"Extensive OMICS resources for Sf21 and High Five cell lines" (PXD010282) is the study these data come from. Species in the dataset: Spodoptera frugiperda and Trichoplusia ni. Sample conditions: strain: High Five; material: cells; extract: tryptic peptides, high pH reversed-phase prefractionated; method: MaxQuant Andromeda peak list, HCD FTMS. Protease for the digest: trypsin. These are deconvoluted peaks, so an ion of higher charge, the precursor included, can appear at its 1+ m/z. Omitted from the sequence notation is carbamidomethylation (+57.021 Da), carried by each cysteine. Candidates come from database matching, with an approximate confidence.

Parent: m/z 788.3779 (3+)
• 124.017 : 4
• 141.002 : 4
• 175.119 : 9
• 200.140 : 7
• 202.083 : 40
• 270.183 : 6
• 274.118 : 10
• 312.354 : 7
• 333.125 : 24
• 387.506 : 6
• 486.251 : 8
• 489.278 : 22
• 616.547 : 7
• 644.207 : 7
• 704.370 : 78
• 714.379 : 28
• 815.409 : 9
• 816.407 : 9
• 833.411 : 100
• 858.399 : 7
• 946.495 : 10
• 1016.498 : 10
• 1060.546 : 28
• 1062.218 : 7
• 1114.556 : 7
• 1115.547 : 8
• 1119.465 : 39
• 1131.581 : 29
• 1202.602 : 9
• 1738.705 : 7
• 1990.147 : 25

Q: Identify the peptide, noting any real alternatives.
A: SNMVEGEKDEIANIESQTVNR (confidence 99%)

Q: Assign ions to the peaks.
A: 175.119 is y1; 489.278 is y4; 704.370 is y6; 833.411 is y7; 946.495 is y8; 1060.546 is y9; 1131.581 is y10; 202.083 is b2; 333.125 is b3; 1119.465 is b10; 815.409 is y7-H2O; 1114.556 is y10-NH3; 816.407 is y7-H2O+i

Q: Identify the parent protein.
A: Exosome complex component RRP4 (LOC113492526, A0A7E5VBY2, Trichoplusia ni), residues 212 to 232.

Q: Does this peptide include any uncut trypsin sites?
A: The number of missed sites is 1: after K8.